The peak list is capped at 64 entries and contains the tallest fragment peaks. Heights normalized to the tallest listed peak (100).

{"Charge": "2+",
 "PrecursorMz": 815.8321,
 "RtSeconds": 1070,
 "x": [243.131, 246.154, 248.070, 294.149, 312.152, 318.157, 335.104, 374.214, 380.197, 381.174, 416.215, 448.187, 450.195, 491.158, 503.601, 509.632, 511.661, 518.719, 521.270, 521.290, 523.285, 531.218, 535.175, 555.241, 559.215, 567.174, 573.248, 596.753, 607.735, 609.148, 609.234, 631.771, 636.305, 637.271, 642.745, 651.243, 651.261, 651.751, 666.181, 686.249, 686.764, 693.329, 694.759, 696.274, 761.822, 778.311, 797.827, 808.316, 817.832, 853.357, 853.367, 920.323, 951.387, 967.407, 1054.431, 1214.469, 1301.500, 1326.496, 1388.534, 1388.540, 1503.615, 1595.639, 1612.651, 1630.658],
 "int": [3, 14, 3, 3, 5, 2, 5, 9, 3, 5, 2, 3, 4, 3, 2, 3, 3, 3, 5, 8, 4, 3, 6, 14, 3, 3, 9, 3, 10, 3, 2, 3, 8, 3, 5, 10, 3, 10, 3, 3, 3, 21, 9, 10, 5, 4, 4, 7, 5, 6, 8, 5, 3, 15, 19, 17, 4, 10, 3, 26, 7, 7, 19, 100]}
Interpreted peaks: y2 = 246.154; y3 = 374.214; y4 = 521.290; y5 = 636.305; y6 = 693.329; y7 = 853.367; y8 = 967.407; y9 = 1054.431; y10 = 1214.469; y10(2+) = 607.735; y11 = 1301.500; y11(2+) = 651.261; y12 = 1388.534; y12(2+) = 694.759; b2 = 243.131; b7 = 778.311; y9-18(2+) = 518.719; y11-17(2+) = 642.745; y12-17(2+) = 686.249; b3-18 = 312.152; b5-18 = 559.215; b8-18 = 920.323; prec = 1630.658; int SSC(cam) = 335.104; int ISSC(cam) = 448.187
Possible sequences: {"EISSC(cam)SNC(cam)GDFQAR": "secure, 99%"}
Mods: carbamidomethylation on C5 and carbamidomethylation on C8; Intensity explained: 56%; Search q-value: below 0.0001; Organism: Caulobacter vibrioides; Neutral mass: 1629.650 Da

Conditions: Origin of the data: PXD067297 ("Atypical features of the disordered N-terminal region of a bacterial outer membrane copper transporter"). The origin of the sample is Caulobacter vibrioides NA1000. Recorded for this sample: strain: NA1000; medium: PYE. The sample was digested using trypsin. The instrument was timsTOF Pro.